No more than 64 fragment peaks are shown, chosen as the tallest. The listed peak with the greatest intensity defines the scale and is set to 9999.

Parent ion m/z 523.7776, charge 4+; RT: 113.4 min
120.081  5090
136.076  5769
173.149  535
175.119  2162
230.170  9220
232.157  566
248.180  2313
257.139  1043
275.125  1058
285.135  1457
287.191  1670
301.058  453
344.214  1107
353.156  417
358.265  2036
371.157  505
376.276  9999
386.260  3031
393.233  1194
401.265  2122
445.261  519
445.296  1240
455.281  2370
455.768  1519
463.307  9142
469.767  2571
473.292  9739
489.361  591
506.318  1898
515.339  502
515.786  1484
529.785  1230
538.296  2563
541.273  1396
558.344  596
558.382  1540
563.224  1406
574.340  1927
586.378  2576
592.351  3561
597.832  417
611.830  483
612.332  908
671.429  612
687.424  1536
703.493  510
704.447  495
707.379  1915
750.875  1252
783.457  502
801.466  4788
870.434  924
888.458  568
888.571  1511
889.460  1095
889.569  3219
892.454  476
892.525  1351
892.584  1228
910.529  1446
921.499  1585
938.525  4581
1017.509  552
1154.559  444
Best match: (+229.16)-GVSLTNHHFYDESK(+229.16), probability 0.99
Mods: a TMT 6/10/11-plex tag on the N-terminus and a TMT 6/10/11-plex tag on K14
Formula: C88[13C]8H144N22[15N]2O28
Backbone bonds with an ion: 13 of 13
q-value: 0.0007
Protein match: Glucosidase 2 subunit beta (PRKCSH, P14314)
Position in protein: 22-35
Neutral mass: 2091.081 Da
Fragment matches: 120.081 = imm F, 136.076 = imm Y, 230.170 = cleaved tag, 232.157 = y2²⁺, 257.139 = int. HF-CO, 275.125 = int. HH, 285.135 = int. HF, 287.191 = b1, 353.156 = int. TNH, 358.265 = a2, 376.276 = y1, 386.260 = b2, 445.296 = a3, 455.281 = b3-H2O, 463.307 = y2, 469.767 = b7²⁺, 473.292 = b3, 529.785 = b8-NH3²⁺, 538.296 = b8²⁺, 558.382 = a4, 563.224 = int. HFYD, 574.340 = y3-H2O, 586.378 = b4, 592.351 = y3, 611.830 = b9²⁺, 687.424 = b5, 707.379 = y4, 750.875 = b11²⁺, 783.457 = b6-H2O, 801.466 = b6, 870.434 = y5, 910.529 = a7, 921.499 = b7-NH3, 938.525 = b7, 1017.509 = y6, 1154.559 = y7

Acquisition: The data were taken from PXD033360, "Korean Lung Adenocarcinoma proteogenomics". Sample organism: Homo sapiens. Recorded for this sample: material: lung tissue; clinical group: never-smoker lung adenocarcinoma without EGFR or ALK alteration; extract: tryptic peptides, high-pH reversed-phase fraction, global proteome; fraction: 18. Cleavage enzyme: trypsin. The instrument in this experiment was Q Exactive; ions were fragmented by HCD.